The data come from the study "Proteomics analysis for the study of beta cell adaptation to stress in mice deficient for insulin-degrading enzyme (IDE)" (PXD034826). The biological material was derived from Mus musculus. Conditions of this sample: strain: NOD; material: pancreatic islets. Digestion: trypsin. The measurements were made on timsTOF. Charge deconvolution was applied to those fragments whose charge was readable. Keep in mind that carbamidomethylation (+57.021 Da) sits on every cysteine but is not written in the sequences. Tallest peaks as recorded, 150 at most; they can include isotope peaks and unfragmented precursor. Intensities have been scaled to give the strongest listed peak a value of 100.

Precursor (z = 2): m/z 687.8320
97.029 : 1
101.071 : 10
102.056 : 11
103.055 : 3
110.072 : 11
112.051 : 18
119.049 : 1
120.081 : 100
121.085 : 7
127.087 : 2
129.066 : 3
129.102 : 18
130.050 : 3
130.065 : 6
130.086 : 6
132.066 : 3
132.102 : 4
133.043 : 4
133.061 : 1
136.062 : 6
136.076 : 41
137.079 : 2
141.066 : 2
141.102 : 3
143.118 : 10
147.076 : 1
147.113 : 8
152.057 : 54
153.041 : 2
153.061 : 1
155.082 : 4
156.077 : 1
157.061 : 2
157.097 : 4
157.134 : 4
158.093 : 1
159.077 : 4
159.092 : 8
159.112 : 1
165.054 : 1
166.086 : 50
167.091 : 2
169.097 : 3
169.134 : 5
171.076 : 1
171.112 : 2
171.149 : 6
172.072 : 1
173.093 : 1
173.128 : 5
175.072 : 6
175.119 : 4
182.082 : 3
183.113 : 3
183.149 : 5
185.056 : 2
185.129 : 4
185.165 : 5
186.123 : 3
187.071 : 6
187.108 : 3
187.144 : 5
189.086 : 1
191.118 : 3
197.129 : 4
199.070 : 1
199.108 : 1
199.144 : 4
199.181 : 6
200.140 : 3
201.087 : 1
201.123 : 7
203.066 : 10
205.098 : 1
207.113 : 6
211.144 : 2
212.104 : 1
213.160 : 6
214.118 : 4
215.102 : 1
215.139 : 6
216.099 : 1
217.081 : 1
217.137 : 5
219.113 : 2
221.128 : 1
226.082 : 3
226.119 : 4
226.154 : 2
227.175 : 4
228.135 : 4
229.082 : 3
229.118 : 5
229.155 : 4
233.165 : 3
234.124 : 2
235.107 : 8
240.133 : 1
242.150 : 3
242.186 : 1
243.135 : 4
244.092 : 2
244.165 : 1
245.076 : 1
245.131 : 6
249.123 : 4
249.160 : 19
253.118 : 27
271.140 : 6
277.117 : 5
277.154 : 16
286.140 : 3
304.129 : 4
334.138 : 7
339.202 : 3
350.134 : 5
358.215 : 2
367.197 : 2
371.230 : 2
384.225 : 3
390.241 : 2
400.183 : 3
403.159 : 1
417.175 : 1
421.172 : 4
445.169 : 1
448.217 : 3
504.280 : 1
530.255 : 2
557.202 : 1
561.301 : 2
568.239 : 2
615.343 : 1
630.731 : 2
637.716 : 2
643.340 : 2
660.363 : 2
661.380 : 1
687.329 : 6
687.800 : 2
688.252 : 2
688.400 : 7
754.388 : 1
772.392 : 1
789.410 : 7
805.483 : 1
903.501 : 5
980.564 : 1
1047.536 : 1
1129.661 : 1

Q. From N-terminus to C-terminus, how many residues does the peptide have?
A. Its length is 12 residues.

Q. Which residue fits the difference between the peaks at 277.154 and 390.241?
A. That is a gap of 113.087, so it matches leucine or isoleucine (L/I) (residue mass 113.084).

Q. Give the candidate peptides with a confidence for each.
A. YLLNGVEFADSF
Confidence in the match: very strong, 99%

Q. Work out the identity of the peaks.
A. 166.086: y1 | 253.118: y2 | 277.154: b2 | 390.241: b3 | 504.280: b4 | 561.301: b5 | 660.363: b6 | 789.410: b7 | 235.107: y2-H2O | 350.134: y3-H2O | 421.172: y4-H2O | 568.239: y5-H2O | 643.340: b6-NH3 | 772.392: b7-NH3 | 249.160: a2 | 271.140: internal NGV | 286.140: internal GVE | 334.138: internal FAD | 384.225: internal LNGV | 400.183: internal NGVE | 102.056: imm E | 120.081: imm F | 136.076: imm Y | 121.085: imm F iso1 | 137.079: imm Y iso1 | 167.091: y1 iso1

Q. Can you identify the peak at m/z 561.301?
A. At m/z 561.301 the ion is b5, which denotes the first 5 residues (YLLNG), charge 1+.

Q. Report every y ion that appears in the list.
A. y1 and y2.

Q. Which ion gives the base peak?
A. The peak at m/z 120.081 is imm F: the immonium ion of phenylalanine.